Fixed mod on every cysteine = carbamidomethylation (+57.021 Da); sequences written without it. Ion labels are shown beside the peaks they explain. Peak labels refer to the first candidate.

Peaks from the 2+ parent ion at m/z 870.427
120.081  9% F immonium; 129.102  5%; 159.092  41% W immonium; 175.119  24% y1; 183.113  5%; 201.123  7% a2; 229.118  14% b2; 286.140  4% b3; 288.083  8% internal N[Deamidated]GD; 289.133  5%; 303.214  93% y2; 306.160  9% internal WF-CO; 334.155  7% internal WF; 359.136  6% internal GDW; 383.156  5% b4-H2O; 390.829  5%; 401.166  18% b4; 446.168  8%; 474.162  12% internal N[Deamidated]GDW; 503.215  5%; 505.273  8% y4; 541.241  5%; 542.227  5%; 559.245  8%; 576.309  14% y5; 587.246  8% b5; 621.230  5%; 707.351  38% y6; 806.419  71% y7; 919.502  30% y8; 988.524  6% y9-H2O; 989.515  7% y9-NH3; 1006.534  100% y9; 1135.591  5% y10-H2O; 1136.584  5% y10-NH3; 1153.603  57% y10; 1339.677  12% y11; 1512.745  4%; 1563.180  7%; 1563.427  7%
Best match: LN[Deamidated]GDWFSIVMASDKR - fairly high
Backbone bonds with an ion: 12 of 14
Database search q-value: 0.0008
Measured neutral mass: 1738.839 Da

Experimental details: The sample comes from Rattus norvegicus. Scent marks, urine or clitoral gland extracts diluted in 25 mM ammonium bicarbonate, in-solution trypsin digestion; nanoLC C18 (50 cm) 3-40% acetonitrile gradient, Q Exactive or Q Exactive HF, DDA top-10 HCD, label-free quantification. Sample conditions: method: nanoLC-MS/MS, data-dependent acquisition, label-free. Proteins were proteolysed with trypsin.